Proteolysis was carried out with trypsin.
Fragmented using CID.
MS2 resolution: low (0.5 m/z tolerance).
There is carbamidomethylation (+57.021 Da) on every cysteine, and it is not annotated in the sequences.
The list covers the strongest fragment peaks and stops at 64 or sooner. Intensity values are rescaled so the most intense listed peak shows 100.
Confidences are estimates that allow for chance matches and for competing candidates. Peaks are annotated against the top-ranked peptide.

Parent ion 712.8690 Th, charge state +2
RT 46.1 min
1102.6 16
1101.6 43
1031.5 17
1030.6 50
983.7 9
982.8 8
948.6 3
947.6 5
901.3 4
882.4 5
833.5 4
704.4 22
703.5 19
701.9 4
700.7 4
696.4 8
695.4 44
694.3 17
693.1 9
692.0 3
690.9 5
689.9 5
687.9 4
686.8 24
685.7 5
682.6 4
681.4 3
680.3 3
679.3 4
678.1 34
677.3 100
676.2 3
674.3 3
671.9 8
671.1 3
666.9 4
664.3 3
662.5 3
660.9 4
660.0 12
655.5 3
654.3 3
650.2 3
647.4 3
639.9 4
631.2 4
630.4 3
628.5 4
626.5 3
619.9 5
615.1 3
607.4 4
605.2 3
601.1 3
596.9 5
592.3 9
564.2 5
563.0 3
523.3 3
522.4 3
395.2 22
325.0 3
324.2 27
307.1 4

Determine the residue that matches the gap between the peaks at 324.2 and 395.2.
The gap is 71.0, which matches alanine (A), residue mass 71.0.

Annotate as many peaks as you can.
y5 592.3; y9 1030.6; y10 1101.6; b2 324.2; b3 395.2; b7 833.5; b8 947.6; b8 isotope 948.6; y9 isotope 1031.5; y10 isotope 1102.6

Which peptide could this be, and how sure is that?
WHAPLIDNPAYK
Estimated probability: 0.99
Other contenders: none found